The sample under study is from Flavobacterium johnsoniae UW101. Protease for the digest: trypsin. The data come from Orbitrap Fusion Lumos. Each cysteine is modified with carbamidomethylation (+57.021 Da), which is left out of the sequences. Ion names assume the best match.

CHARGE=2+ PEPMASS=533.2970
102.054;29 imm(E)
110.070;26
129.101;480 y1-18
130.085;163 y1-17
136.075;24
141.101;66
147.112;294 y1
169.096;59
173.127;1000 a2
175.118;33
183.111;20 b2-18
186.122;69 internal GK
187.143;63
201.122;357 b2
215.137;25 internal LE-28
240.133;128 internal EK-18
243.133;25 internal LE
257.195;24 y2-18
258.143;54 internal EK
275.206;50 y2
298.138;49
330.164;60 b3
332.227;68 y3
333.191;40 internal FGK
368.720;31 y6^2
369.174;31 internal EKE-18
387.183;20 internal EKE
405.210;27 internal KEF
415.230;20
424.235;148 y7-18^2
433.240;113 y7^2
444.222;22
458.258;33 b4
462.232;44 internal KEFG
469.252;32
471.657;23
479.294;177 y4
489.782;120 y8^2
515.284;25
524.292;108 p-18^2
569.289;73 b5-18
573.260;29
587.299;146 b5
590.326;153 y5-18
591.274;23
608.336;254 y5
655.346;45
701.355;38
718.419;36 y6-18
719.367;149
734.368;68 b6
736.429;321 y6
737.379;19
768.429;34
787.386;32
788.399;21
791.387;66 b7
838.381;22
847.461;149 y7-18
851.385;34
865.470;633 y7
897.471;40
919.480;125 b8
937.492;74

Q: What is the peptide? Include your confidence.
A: SLEKEFGKK
P(correct): 0.99

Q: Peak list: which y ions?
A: y1, y2, y3, y4, y5, y6, y7 and y8.

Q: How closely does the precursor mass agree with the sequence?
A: The error is -6.7 ppm relative to the theoretical m/z of 533.3006.

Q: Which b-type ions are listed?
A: b2, b3, b4, b5, b6, b7 and b8.